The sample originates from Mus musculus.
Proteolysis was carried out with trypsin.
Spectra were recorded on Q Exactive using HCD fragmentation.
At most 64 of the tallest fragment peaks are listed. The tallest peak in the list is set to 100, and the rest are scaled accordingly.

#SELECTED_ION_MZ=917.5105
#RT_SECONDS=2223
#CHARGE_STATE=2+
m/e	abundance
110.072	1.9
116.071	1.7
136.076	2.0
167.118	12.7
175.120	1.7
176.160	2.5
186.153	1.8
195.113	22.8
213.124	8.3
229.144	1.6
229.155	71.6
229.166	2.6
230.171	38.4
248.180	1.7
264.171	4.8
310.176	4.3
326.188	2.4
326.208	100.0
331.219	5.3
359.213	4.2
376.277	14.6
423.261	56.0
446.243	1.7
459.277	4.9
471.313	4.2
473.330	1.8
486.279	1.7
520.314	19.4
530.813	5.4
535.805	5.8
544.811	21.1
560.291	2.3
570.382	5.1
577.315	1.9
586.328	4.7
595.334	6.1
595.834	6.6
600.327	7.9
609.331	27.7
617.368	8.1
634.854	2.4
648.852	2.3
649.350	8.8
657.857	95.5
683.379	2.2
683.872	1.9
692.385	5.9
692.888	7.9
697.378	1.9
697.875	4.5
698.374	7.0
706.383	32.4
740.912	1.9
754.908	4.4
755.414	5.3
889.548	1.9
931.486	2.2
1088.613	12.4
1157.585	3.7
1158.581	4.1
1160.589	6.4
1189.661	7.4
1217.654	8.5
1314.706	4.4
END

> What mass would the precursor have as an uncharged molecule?
Result 1833.006 Da; calc: (m/z − 1.00728) × 2.

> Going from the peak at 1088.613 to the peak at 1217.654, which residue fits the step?
Gap 129.041: glutamate (E), residue mass 129.043.

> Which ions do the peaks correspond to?
229.155,y2 +PL
326.208,y3 +P
423.261,y4 +P
520.314,y5 +P
617.368,y6 +P
359.213,b1 +[TMT6plex]-E
446.243,b2 +S
560.291,b3 +N
1088.613,b6 +K[TMT6plex]GN
544.811,b6++
1217.654,b7 +E
609.331,b7++
1314.706,b8 +P
657.857,b8++
706.383,b9++ +P
754.908,b10++ +P
535.805,b6-H2O++
600.327,b7-H2O++
648.852,b8-H2O++
649.350,b8-NH3++
697.378,b9-H2O++
697.875,b9-NH3++
331.219,a1
1189.661,a7
167.118,int. PP-CO
195.113,int. PP
230.171,intact tag
698.374,b9-NH3++ iso1
755.414,b10++ iso1

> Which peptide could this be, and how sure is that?
[TMT6plex]-ESNK[TMT6plex]GNEPPPPPL
Estimated confidence: 99%